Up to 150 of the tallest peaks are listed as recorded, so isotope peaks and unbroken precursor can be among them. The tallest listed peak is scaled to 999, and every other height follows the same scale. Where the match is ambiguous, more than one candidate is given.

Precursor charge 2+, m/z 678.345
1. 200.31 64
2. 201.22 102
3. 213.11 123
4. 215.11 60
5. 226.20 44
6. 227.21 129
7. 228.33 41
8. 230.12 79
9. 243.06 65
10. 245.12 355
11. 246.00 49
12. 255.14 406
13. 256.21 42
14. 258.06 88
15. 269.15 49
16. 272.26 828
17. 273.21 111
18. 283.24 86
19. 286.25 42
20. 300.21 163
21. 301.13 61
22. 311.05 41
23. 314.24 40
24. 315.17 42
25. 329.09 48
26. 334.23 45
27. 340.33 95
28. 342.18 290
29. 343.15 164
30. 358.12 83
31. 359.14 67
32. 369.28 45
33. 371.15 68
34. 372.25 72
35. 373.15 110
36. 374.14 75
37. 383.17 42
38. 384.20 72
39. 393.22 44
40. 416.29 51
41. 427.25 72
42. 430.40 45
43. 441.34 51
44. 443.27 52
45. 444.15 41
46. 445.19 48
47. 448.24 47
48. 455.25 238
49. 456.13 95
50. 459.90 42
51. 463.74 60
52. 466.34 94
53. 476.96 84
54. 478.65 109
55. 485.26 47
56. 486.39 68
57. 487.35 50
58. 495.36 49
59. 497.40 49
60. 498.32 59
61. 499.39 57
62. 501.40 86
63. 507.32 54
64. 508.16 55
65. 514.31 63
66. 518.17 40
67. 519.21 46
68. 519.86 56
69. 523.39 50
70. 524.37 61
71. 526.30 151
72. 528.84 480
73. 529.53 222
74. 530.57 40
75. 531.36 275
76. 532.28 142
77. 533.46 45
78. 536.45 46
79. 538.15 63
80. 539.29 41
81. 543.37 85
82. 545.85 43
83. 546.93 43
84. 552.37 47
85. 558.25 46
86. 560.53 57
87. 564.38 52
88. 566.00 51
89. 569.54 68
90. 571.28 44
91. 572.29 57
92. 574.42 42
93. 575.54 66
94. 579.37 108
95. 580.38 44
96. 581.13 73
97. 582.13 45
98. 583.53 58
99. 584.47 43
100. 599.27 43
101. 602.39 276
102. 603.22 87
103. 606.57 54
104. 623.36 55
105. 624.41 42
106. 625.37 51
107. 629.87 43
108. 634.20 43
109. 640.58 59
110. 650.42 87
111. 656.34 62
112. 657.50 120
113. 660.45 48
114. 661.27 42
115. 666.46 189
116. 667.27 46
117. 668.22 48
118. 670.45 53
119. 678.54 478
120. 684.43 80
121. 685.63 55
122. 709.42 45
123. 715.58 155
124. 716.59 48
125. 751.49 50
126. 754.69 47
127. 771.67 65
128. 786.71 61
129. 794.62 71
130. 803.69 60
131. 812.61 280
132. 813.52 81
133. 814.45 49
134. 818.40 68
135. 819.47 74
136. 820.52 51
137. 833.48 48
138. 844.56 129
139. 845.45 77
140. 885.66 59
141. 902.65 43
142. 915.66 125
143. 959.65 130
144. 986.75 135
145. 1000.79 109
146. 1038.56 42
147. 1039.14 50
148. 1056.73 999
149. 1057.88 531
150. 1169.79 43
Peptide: WLPDEIAGTKPE
Reliability: 99%
Alternative assignments: nothing close
Mods: none; Theoretical neutral mass: 1354.6769 Da; Matched intensity: 33%; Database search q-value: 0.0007; Specificity: one end was not made by the enzyme
Identified fragments:
1056.73	y10+
272.26	a2+
1057.88	y10+ isotope
528.84	y10++
245.12	y2+
602.39	y6+
531.36	y5+
300.21	b2+
715.58	y7+
959.65	y9+
227.21	y2-H2O+
844.56	y8+
373.15	y3+
603.22	y6+ isotope
845.45	y8+ isotope
623.36	b5-H2O+
716.59	y7+ isotope
369.28	a3+
1169.79	y11+
1038.56	y10-H2O+

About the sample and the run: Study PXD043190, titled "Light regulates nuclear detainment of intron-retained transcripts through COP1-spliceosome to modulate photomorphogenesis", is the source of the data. Sample: Arabidopsis thaliana. The study asks how light and the E3 ligase COP1 control intron retention and nuclear detainment of intron-retained transcripts through the spliceosome during Arabidopsis seedling photomorphogenesis. For this proteomics part, tagged dominant cop1-6 suppressor proteins (DCS1–DCS6) were immunoprecipitated from overexpression lines, and co-purified proteins were identified to define the DCS interactomes and their links to the spliceosome. Immunoprecipitation of tagged DCS proteins, on-bead Lys-C/trypsin digestion, StageTip cleanup; Easy-nLC 1200 with a 35 cm C18 column, 75 min gradient; Orbitrap Eclipse DDA with HCD fragmentation and ion-trap MS2. The sample: genotype: DCS4 overexpression (Flag tag); treatment: immunoprecipitation bait DCS4 (Flag tag). Protease used: trypsin. Fragmentation: HCD. The fragment scans are low resolution (about ±0.5 m/z).